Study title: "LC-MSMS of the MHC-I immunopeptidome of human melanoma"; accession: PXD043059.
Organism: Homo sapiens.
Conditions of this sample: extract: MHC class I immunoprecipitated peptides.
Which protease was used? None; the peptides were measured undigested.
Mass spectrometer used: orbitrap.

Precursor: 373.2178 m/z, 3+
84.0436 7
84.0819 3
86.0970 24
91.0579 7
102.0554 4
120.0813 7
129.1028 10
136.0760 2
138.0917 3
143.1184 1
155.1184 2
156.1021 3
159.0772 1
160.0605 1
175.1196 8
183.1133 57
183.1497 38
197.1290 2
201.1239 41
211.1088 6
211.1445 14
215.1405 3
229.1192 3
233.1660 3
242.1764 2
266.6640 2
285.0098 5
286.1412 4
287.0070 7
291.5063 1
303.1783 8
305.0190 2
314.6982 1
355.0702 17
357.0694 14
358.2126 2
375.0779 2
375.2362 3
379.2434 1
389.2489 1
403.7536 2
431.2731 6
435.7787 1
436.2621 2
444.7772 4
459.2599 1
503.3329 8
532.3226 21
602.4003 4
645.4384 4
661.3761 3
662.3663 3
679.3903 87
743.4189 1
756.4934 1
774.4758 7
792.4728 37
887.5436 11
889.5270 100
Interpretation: EVPIFTKQR
Match probability: 0.99
Modifications: none; Formula: C51H84N14O14; Theoretical neutral mass: 1116.6291 Da; Precursor mass error: +2.2 ppm; Share of listed intensity explained: 68%; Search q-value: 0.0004; Residues the ladder does not order: E1-V2
Annotated peaks: [(889.5270, "y7"), (679.3903, "y5"), (201.1239, "a2"), (183.1497, "int(PI-CO)"), (792.4728, "y6"), (86.0970, "imm L/I"), (532.3226, "y4"), (211.1445, "int(PI)"), (175.1196, "y1"), (303.1783, "y2"), (120.0813, "imm F"), (84.0436, "imm E-H2O"), (211.1088, "b2-H2O"), (431.2731, "y3"), (102.0554, "a1"), (229.1192, "b2"), (661.3761, "y5-H2O"), (84.0819, "imm K-NH3"), (662.3663, "y5-NH3"), (358.2126, "int(PIF)"), (436.2621, "y7-H2O²⁺"), (266.6640, "y4²⁺"), (197.1290, "int(VP)"), (459.2599, "int(PIFT)")]
Probably mixed in: EVGDIVKVTR, 3+, precursor 372.55. Ions: b3 286.1412, y3 375.2362, y4 503.3329, y5 602.4003